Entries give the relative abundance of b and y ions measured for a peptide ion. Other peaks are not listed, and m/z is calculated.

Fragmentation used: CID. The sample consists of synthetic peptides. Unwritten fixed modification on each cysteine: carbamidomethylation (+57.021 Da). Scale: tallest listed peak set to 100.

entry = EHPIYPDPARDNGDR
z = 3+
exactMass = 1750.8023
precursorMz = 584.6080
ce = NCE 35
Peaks
mz:1015.455 int:1 "y9";
mz:949.441 int:1 "b8";
mz:900.428 int:1 "y8";
mz:852.389 int:7 "b7";
mz:811.887 int:1 "y14++";
mz:803.375 int:1 "y7";
mz:789.353 int:1 "b14++";
mz:743.358 int:100 "y13++";
mz:737.362 int:1 "b6";
mz:732.338 int:1 "y6";
mz:731.839 int:1 "b13++";
mz:694.831 int:2 "y12++";
mz:646.307 int:1 "b11++";
mz:640.309 int:2 "b5";
mz:638.289 int:6 "y11++";
mz:588.793 int:1 "b10++";
mz:576.237 int:14 "y5";
mz:556.758 int:11 "y10++";
mz:510.743 int:1 "b9++";
mz:508.231 int:1 "y9++";
mz:477.246 int:2 "b4";
mz:475.224 int:1 "b8++";
mz:461.210 int:3 "y4";
mz:450.718 int:51 "y8++";
mz:369.184 int:1 "b6++";
mz:364.162 int:1 "b3";
mz:347.167 int:1 "y3";
mz:320.658 int:1 "b5++";
mz:290.146 int:1 "y2";
mz:267.109 int:9 "b2";
mz:239.126 int:1 "b4++";
mz:231.109 int:1 "y4++";
mz:175.119 int:1 "y1"

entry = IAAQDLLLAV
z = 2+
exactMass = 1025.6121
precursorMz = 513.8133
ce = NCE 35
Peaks
mz:913.535 int:2 "y9";
mz:909.540 int:35 "b9";
mz:842.498 int:2 "y8";
mz:838.503 int:33 "b8";
mz:771.461 int:2 "y7";
mz:725.419 int:21 "b7";
mz:643.403 int:2 "y6";
mz:612.335 int:20 "b6";
mz:528.376 int:1 "y5";
mz:499.251 int:100 "b5";
mz:415.292 int:18 "y4";
mz:384.224 int:8 "b4";
mz:302.207 int:13 "y3";
mz:189.123 int:22 "y2";
mz:185.128 int:9 "b2"

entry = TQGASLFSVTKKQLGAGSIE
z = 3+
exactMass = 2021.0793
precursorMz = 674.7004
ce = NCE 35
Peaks
mz:1464.806 int:1 "y14";
mz:1317.737 int:1 "y13";
mz:1248.695 int:1 "b12";
mz:1230.705 int:1 "y12";
mz:1131.637 int:1 "y11";
mz:1120.600 int:1 "b11";
mz:1030.589 int:1 "y10";
mz:992.505 int:1 "b10";
mz:961.023 int:1 "y19++";
mz:938.020 int:6 "b19++";
mz:902.494 int:1 "y9";
mz:896.994 int:100 "y18++";
mz:891.457 int:2 "b9";
mz:881.478 int:2 "b18++";
mz:868.483 int:3 "y17++";
mz:837.962 int:2 "b17++";
mz:832.965 int:9 "y16++";
mz:809.452 int:2 "b16++";
mz:792.389 int:1 "b8";
mz:789.448 int:5 "y15++";
mz:774.399 int:2 "y8";
mz:773.933 int:2 "b15++";
mz:745.422 int:1 "b14++";
mz:732.906 int:3 "y14++";
mz:705.357 int:1 "b7";
mz:688.880 int:1 "b13++";
mz:659.372 int:3 "y13++";
mz:646.341 int:2 "y7";
mz:615.856 int:2 "y12++";
mz:566.322 int:1 "y11++";
mz:560.803 int:1 "b11++";
mz:558.288 int:1 "b6";
mz:533.257 int:1 "y6";
mz:476.235 int:1 "y5";
mz:445.204 int:1 "b5";
mz:405.198 int:1 "y4";
mz:358.172 int:1 "b4";
mz:348.177 int:1 "y3";
mz:287.135 int:1 "b3";
mz:261.145 int:1 "y2";
mz:230.114 int:4 "b2"

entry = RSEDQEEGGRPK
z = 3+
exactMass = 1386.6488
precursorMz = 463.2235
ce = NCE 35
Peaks
mz:874.354 int:3 "b7";
mz:772.395 int:7 "y7";
mz:745.311 int:44 "b6";
mz:643.352 int:48 "y6";
mz:616.281 int:60 "y11++";
mz:616.269 int:60 "b5";
mz:572.765 int:26 "y10++";
mz:572.753 int:26 "b10++";
mz:514.310 int:94 "y5";
mz:508.244 int:5 "y9++";
mz:488.210 int:58 "b4";
mz:457.288 int:100 "y4";
mz:450.730 int:21 "y8++";
mz:437.680 int:12 "b7++";
mz:400.267 int:4 "y3";
mz:386.701 int:13 "y7++";
mz:373.183 int:30 "b3";
mz:373.159 int:30 "b6++";
mz:322.180 int:18 "y6++";
mz:308.638 int:7 "b5++";
mz:257.658 int:9 "y5++";
mz:244.166 int:10 "y2";
mz:244.140 int:10 "b2";
mz:229.148 int:1 "y4++";
mz:187.095 int:3 "b3++";
mz:147.113 int:1 "y1"

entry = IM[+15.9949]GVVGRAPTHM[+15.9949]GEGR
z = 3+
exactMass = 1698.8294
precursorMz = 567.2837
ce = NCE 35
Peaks
mz:1283.627 int:1 "y12";
mz:1135.604 int:1 "b11";
mz:998.545 int:1 "b10";
mz:971.436 int:1 "y9";
mz:900.399 int:1 "y8";
mz:897.497 int:1 "b9";
mz:803.346 int:1 "y7";
mz:800.445 int:1 "b8";
mz:793.880 int:12 "y15++";
mz:763.366 int:1 "b15++";
mz:734.855 int:8 "b14++";
mz:729.408 int:1 "b7";
mz:720.362 int:100 "y14++";
mz:702.299 int:1 "y6";
mz:691.852 int:6 "y13++";
mz:642.317 int:22 "y12++";
mz:592.783 int:13 "y11++";
mz:573.307 int:1 "b6";
mz:516.285 int:2 "b5";
mz:499.776 int:1 "b10++";
mz:486.222 int:2 "y9++";
mz:450.703 int:2 "y8++";
mz:449.252 int:1 "b9++";
mz:418.204 int:4 "y4";
mz:417.217 int:5 "b4";
mz:402.177 int:1 "y7++";
mz:365.207 int:1 "b7++";
mz:361.183 int:8 "y3";
mz:351.653 int:1 "y6++";
mz:318.148 int:2 "b3";
mz:283.124 int:1 "y5++";
mz:261.127 int:6 "b2";
mz:232.140 int:3 "y2";
mz:181.095 int:1 "y3++";
mz:175.119 int:1 "y1"

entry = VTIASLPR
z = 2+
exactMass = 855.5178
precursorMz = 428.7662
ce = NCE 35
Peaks
mz:757.457 int:6 "y7";
mz:682.413 int:1 "b7";
mz:656.409 int:100 "y6";
mz:585.361 int:6 "b6";
mz:543.325 int:75 "y5";
mz:472.288 int:72 "y4";
mz:472.277 int:72 "b5";
mz:385.256 int:47 "y3";
mz:385.245 int:47 "b4";
mz:379.232 int:5 "y7++";
mz:328.708 int:40 "y6++";
mz:314.207 int:7 "b3";
mz:272.172 int:17 "y2";
mz:272.166 int:17 "y5++";
mz:236.648 int:1 "y4++";
mz:201.123 int:37 "b2";
mz:175.119 int:1 "y1"

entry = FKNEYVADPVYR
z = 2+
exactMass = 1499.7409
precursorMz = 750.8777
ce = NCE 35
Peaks
mz:1326.636 int:3 "b11";
mz:1225.585 int:38 "y10";
mz:1163.573 int:2 "b10";
mz:1111.542 int:12 "y9";
mz:1064.505 int:1 "b9";
mz:982.499 int:29 "y8";
mz:967.452 int:67 "b8";
mz:852.425 int:11 "b7";
mz:819.436 int:29 "y7";
mz:781.388 int:18 "b6";
mz:720.367 int:32 "y6";
mz:682.320 int:15 "b5";
mz:677.344 int:6 "y11++";
mz:649.330 int:14 "y5";
mz:613.296 int:1 "y10++";
mz:582.290 int:1 "b10++";
mz:556.275 int:1 "y9++";
mz:534.303 int:100 "y4";
mz:519.256 int:6 "b4";
mz:484.230 int:1 "b8++";
mz:437.251 int:1 "y3";
mz:410.222 int:1 "y7++";
mz:391.198 int:1 "b6++";
mz:390.214 int:3 "b3";
mz:338.182 int:1 "y2";
mz:276.171 int:6 "b2"